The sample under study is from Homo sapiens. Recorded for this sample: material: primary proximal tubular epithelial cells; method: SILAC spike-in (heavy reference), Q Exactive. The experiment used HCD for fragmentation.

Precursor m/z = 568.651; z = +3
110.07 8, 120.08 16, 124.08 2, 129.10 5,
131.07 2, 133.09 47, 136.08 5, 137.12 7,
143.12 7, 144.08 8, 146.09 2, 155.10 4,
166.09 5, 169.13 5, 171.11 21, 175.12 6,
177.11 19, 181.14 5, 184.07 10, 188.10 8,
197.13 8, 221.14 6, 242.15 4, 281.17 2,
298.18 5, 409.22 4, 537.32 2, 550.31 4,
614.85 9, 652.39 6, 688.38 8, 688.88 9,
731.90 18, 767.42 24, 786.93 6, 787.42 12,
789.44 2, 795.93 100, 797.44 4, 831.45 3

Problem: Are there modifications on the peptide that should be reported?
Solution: No modifications to list.

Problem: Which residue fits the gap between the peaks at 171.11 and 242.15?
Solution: The difference is 71.04, which corresponds to alanine (A), residue mass 71.04.

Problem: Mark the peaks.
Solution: 120.08 = F immonium | 143.12 = a2 | 171.11 = b2 | 175.12 = y1 | 242.15 = b3 | 409.22 = y3 | 537.32 = y4 | 614.85 = y9 2+ | 688.38 = y10 2+ | 688.88 = y10 2+ isotope | 731.90 = y11 2+ | 767.42 = y12 2+ | 786.93 = y13-H2O 2+ | 787.42 = y13-NH3 2+ | 795.93 = y13 2+ | 831.45 = y6

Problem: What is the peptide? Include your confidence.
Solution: IGASFLQRFFKFSR (very strong, 99%)